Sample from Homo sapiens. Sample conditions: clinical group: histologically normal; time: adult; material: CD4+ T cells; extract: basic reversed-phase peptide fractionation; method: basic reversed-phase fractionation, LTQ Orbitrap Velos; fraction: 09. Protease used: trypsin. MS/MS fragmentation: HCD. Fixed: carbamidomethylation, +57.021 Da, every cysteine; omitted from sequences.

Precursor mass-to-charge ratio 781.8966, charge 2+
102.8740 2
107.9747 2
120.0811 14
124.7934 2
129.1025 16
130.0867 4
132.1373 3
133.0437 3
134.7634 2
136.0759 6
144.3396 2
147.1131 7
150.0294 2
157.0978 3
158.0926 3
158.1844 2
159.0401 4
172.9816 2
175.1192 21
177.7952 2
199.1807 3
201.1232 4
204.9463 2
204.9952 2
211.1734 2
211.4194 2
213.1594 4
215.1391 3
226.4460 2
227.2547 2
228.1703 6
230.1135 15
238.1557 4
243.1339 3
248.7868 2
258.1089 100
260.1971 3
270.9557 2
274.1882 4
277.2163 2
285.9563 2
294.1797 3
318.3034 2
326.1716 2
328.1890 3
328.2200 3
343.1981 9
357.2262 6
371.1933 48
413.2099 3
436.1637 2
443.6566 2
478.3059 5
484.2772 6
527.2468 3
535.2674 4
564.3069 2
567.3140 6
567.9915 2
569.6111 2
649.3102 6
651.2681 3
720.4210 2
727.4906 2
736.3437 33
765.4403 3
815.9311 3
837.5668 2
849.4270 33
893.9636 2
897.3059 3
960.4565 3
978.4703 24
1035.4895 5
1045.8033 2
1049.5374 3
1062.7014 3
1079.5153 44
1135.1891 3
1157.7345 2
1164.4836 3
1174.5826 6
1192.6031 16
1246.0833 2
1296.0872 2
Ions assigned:
175.1192  y1
274.1882  y2
535.2674  y4
649.3102  y5
736.3437  y6
849.4270  y7
978.4703  y8
1079.5153  y9
1192.6031  y10
159.0401  b1
258.1089  b2
371.1933  b3
484.2772  b4
158.0926  y1-NH3
357.2262  y3-H2O
960.4565  y8-H2O
1174.5826  y10-H2O
567.3140  b5-H2O
230.1135  a2
343.1981  a3
201.1232  internal-LS
213.1594  internal-VL
215.1391  internal-LT
243.1339  internal-EL
133.0437  C(cam) immonium
First choice: (+43.01)-DVLLTELSNCTVR
Confidence: very high
Modified residues: carbamylation on the N-terminus
Formula: C64H111N19O24S
Calculated mass: 1561.7770 Da
Error: +1.0 ppm
Explained intensity: 69%
Bond coverage: 11 of 12
Organism: Homo sapiens
Residues the ladder does not order: C10-T11